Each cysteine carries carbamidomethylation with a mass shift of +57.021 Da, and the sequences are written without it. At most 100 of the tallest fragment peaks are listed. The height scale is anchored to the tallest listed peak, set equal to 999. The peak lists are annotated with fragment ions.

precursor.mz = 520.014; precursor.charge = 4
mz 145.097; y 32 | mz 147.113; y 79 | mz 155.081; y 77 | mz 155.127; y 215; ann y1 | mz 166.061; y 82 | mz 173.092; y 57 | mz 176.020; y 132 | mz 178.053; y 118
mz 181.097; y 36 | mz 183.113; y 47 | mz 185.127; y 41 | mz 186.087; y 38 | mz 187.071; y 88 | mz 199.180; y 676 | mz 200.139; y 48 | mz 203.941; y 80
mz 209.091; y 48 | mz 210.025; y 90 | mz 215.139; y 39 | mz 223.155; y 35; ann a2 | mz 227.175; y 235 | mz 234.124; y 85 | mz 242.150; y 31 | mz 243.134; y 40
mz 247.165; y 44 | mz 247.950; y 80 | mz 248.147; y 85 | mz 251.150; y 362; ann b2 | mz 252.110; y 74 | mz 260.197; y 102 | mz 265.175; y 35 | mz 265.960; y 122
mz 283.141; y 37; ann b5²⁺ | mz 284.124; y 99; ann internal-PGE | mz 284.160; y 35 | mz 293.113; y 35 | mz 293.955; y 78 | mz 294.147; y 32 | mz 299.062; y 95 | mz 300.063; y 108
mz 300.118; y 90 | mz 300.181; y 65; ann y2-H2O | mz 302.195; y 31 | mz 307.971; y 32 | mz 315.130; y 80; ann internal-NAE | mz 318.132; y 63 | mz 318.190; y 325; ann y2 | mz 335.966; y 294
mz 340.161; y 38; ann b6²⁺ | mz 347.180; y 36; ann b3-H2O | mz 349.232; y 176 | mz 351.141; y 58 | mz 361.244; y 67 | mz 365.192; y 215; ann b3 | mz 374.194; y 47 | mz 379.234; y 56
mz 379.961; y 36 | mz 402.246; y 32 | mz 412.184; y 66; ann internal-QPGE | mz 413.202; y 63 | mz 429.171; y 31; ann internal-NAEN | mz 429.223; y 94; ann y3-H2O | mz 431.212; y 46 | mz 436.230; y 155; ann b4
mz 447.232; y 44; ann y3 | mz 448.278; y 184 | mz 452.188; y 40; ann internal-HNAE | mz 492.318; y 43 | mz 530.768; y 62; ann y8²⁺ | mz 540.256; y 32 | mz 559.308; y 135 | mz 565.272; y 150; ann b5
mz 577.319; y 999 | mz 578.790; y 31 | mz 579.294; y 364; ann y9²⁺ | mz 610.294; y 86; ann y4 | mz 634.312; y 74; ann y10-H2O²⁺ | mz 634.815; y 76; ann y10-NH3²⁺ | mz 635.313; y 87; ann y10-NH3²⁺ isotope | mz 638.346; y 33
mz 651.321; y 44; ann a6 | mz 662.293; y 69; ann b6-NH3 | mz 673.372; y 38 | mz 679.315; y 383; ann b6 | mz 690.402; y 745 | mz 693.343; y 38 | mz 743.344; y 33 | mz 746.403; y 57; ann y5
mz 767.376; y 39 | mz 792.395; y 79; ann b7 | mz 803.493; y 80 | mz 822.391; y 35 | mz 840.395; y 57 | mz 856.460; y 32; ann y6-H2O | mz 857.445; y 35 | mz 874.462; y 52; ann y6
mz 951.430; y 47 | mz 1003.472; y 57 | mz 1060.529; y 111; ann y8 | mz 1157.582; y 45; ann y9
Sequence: IHNAENIQPGEQK[Label:13C(6)15N(2)]YEYK[Label:13C(6)15N(2)]
Confidence in the match: confident, 99%
Elemental formula: C79[13C]12H137N21[15N]4O30; Monoisotopic mass: 2076.0247 Da; Explained intensity: 35%; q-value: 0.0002; From protein: Eukaryotic translation initiation factor 4 gamma 1 (EIF4G1, Q04637); Protein positions: 581-597; Taxon: Homo sapiens

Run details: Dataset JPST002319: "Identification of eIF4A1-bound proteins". The biological material was derived from Homo sapiens. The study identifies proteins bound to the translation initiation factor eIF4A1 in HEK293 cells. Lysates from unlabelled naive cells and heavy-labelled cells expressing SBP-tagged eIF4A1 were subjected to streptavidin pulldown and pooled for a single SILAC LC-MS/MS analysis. Sample details: strain: HEK293; material: cells; extract: streptavidin pulldown; silac mix: light naive cells vs heavy SBP-tagged eIF4A1-expressing cells. Digestion enzyme: trypsin. The instrument used was Q Exactive.